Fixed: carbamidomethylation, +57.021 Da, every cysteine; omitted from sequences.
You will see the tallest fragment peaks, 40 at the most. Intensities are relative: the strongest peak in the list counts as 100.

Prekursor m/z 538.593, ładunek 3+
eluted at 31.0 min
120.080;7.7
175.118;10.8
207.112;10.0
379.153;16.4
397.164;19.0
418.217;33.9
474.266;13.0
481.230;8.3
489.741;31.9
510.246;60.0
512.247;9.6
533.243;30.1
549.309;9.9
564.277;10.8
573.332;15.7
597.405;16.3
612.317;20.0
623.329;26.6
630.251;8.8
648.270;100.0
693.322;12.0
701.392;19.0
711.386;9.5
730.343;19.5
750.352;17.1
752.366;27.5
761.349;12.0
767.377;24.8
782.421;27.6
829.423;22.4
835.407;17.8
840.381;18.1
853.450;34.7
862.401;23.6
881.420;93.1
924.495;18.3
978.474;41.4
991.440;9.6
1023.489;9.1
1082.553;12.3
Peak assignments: 175.12 = y1, 379.15 = b3-H2O, 397.16 = b3, 418.22 = y3, 510.25 = b4, 533.24 = y4, 623.33 = b5, 648.27 = y5, 730.34 = y12-NH3++, 752.37 = b6, 761.35 = y6, 835.41 = b7-H2O, 862.40 = y7, 991.44 = y8
Best hit: HMQIIETIN(deam)DGWR
Reliability: confident, 99%
Modified residues: deamidation on N9
Formula: C70H108N20O22S
Calculated mass: 1612.7668 Da
Bond coverage: 9 of 12
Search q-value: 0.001
Protein: Alpha-1,4 glucan phosphorylase (PPAR00522_LOCUS10682, A0A7S0V133)
Neutral mass: 1612.757 Da

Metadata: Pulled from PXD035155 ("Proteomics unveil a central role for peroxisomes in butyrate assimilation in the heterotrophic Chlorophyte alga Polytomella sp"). The biological material was derived from Polytomella sp. SAG 198.80. Peptides were produced with trypsin as the protease. The spectra were recorded on Q Exactive HF.